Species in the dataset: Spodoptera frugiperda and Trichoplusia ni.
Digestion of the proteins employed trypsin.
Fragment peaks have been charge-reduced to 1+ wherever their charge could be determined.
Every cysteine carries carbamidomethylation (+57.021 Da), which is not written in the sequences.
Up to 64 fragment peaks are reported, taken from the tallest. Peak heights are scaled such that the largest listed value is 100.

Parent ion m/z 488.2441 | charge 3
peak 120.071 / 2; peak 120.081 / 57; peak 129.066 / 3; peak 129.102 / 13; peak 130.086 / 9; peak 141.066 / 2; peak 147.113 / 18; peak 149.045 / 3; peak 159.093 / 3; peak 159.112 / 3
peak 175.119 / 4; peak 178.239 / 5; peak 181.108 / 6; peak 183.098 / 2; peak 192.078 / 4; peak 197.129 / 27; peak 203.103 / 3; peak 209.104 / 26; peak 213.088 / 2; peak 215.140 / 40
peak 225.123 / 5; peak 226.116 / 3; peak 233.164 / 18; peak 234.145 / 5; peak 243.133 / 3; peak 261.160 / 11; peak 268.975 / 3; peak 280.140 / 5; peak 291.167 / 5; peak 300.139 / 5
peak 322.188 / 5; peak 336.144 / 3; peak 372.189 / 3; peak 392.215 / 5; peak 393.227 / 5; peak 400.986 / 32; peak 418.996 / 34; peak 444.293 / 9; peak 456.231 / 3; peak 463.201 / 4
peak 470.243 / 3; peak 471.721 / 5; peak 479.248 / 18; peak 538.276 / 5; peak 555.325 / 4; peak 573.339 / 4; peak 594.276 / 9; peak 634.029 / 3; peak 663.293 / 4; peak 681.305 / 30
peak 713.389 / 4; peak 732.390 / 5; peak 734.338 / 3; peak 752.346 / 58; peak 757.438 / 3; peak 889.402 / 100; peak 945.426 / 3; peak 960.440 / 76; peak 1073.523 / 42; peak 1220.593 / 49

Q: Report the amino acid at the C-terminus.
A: K, that is, lysine.

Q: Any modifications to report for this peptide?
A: Yes, as follows: deamidation on N9.

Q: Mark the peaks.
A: 147.11 y1, 234.15 y2, 291.17 y3, 392.22 y4, 479.25 y5, 594.28 y6, 681.31 y7, 752.35 y8, 889.40 y9, 960.44 y10, 1073.52 y11, 1220.59 y12, 243.13 b2, 129.10 y1-H2O, 130.09 y1-NH3, 663.29 y7-H2O, 734.34 y8-H2O, 471.72 y10-H2O²⁺, 225.12 b2-H2O, 372.19 b3-H2O, 215.14 a2, 181.11 internal-AH-CO, 209.10 internal-AH, 233.16 internal-LF-CO, 261.16 internal-LF, 280.14 internal-AHA, 322.19 internal-LAH, 393.23 internal-LAHA, 120.08 immonium F

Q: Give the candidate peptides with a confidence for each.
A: ELFLAHASN(deam)STGSK (very high, 99%)

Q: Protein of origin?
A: CCAAT/enhancer-binding protein gamma-like (LOC113494258, A0A7E5VJ43, Trichoplusia ni), residues 87 to 100.